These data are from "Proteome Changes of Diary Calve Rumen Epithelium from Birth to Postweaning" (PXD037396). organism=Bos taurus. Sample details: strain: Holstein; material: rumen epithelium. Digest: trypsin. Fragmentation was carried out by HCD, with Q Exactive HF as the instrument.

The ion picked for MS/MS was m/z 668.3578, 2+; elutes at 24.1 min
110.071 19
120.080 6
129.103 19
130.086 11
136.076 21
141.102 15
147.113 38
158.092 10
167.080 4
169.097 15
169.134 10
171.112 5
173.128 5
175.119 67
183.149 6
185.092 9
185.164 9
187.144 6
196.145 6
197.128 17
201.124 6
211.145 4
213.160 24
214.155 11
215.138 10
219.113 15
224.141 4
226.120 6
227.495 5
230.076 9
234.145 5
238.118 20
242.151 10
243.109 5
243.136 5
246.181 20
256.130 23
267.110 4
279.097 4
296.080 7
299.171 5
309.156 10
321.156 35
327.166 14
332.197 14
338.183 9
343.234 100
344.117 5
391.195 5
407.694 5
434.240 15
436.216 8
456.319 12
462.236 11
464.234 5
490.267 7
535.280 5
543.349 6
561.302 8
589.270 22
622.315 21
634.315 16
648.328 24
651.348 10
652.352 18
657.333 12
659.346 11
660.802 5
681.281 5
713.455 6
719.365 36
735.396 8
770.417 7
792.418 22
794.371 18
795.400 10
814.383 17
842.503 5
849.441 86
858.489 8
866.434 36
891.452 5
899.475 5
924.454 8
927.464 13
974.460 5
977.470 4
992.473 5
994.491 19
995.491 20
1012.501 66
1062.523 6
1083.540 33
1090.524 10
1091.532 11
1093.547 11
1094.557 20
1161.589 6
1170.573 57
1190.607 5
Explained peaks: 147.113 y1 +K | 246.181 y2 +V | 589.270 b5 | 814.383 b7 +PQ | 407.694 b7++ | 927.464 b8 +I | 464.234 b8++ | 1090.524 b9 +Y | 129.103 y1-H2O | 130.086 y1-NH3 | 899.475 a8 | 659.346 prec-H2O++ | 136.076 immonium Y | 1091.532 b9 isotope
ID: GYRPDPQIYVK
Confidence in the match: good
Modified residues: none
Molecular formula: C62H94N16O17
Precursor error: +2.1 ppm
Share of listed intensity explained: 14%
Backbone bonds with an ion: 5 of 10
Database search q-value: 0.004
Residues whose order the peaks leave open: G1-D5, P6-Q7